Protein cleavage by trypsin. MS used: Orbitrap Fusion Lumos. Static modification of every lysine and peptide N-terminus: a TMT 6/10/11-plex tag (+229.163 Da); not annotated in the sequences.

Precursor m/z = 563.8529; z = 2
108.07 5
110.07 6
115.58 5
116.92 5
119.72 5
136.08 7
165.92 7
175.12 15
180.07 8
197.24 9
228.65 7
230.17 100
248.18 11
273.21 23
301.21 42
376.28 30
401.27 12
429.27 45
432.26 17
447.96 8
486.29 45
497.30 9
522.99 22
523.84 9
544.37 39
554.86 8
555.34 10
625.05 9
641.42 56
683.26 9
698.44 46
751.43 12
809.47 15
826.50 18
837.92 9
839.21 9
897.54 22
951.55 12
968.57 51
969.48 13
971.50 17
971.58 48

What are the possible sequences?
AQGPPAK (very high)

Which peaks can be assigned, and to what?
230.17 cleaved tag, 641.42 y4, 698.44 y5, 429.27 b2, 486.29 b3, 301.21 b1, 544.37 y3, 376.28 y1, 273.21 a1, 826.50 y6, 809.47 y6-NH3, 751.43 b6, 401.27 a2, 555.34 precursor-NH3 2+

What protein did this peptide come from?
Nucleolar and coiled-body phosphoprotein 1 (NOLC1, A0A8I3PHD1), residues 97 to 103; number of other genes with the same peptide: 1.

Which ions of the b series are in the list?
b1, b2, b3 and b6.

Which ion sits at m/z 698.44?
Ion: y5. m/z: 698.44. Corresponds to the last 5 residues (GPPAK), charge 1+.

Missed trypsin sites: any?
There are none.